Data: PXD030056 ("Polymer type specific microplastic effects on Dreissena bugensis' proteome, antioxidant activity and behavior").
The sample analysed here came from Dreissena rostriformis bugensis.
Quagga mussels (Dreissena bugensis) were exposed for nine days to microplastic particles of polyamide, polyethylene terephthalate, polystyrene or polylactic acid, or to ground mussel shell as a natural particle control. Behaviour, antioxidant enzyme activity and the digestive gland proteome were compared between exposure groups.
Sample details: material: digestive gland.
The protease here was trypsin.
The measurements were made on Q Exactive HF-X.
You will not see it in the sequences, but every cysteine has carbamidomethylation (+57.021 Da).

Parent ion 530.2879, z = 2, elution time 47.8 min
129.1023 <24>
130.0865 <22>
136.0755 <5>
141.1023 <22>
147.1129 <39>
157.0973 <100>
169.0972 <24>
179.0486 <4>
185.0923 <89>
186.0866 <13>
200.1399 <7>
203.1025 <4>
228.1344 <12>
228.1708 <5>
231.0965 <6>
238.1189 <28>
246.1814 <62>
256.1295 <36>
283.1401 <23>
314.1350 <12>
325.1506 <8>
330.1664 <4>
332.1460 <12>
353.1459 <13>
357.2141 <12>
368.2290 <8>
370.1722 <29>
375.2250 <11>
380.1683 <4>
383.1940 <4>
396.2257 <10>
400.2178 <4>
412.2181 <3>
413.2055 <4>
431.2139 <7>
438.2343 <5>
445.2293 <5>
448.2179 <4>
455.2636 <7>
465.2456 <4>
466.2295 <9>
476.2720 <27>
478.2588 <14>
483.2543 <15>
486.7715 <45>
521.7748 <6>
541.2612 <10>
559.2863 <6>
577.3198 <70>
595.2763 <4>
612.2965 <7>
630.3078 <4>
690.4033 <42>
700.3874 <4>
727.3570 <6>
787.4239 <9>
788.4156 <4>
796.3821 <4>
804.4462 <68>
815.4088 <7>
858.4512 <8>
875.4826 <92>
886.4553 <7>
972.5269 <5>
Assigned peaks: 129.10 -> y1-H2O; 130.09 -> y1-NH3; 141.10 -> int. PA-CO; 147.11 -> y1; 157.10 -> a2; 169.10 -> int. PA; 185.09 -> b2; 186.09 -> int. AN; 203.10 -> int. TT; 228.13 -> a3; 228.17 -> y2-H2O; 231.10 -> int. TE; 238.12 -> b3-H2O; 246.18 -> y2; 256.13 -> b3; 283.14 -> int. PAN; 314.14 -> int. TTE-H2O; 330.17 -> int. TEV; 332.15 -> int. TTE; 353.15 -> b4-NH3; 357.21 -> y3-H2O; 370.17 -> b4; 375.23 -> y3; 396.23 -> int. PANI; 400.22 -> int. ANIT; 431.21 -> int. TTEV; 445.23 -> int. ITTE; 455.26 -> a5; 465.25 -> b5-H2O; 466.23 -> b5-NH3; 476.27 -> y4; 478.26 -> y9-NH3 2+; 483.25 -> b5; 486.77 -> y9 2+; 521.77 -> p-NH3 2+; 577.32 -> y5; 690.40 -> y6; 787.42 -> y7-NH3; 796.38 -> b8-H2O; 804.45 -> y7; 858.45 -> y8-NH3; 875.48 -> y8
Hits:
1. SPANITTEVK: almost certain, 99%
Elemental formula: C45H78N12O17; Mass error: +0.4 ppm; Bonds covered: 9 of 9; Measured neutral mass: 1058.561 Da; Termini: one end was not made by the enzyme; Order taken from the database: none